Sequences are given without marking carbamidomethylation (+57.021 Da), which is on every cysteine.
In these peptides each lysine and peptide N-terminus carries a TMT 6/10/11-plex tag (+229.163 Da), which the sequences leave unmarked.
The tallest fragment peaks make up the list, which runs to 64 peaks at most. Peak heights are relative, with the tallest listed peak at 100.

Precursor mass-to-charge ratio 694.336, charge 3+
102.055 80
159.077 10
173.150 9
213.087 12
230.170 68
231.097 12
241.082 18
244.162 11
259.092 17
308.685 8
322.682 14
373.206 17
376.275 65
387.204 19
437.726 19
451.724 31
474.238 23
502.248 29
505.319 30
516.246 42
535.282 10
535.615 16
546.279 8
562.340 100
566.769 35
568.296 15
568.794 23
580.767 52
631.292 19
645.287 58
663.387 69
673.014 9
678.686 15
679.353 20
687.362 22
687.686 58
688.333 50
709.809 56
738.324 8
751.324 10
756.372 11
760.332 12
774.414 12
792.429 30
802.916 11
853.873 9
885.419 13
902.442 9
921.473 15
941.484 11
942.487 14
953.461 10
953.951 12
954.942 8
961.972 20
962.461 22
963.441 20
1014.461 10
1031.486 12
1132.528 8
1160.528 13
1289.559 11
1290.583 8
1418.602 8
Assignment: REEEEEEEETGEK (secure, 99%)
Molecular formula: C79[13C]8H139N19[15N]2O37
Calculated monoisotopic mass: 2079.9850 Da
Bonds covered: 10 of 12
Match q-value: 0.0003
Neutral mass: 2079.986 Da
Residues whose order the peaks leave open: R1-E3
Peak identities: 102.055 [imm. E]; 159.077 [int TG]; 213.087 [int ET-H2O]; 230.170 [tag ion]; 231.097 [int ET]; 241.082 [int EE-H2O]; 259.092 [int EE]; 322.682 [b3++]; 376.275 [y1+]; 387.204 [b4++]; 451.724 [b5++]; 505.319 [y2+]; 516.246 [b6++]; 562.340 [y3+]; 580.767 [b7++]; 645.287 [b8++]; 663.387 [y4+]; 688.333 [p-H2O+++]; 709.809 [b9++]; 751.324 [b10-H2O++]; 756.372 [b4-NH3+]; 760.332 [b10++]; 774.414 [y5-H2O+]; 792.429 [y5+]; 885.419 [b5-NH3+]; 902.442 [b5+]; 921.473 [y6+]; 1014.461 [b6-NH3+]; 1031.486 [b6+]; 1132.528 [a7+]; 1160.528 [b7+]; 1289.559 [b8+]; 1290.583 [y9-H2O+]; 1418.602 [b9+]

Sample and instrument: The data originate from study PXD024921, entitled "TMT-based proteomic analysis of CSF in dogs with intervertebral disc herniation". The sample originates from Canis lupus familiaris. Sample details: material: cerebrospinal fluid; multiplexed groups: intervertebral disc herniation and healthy control, with pooled internal standard. Proteins were digested with trypsin. Note that the instrument was Q Exactive Plus.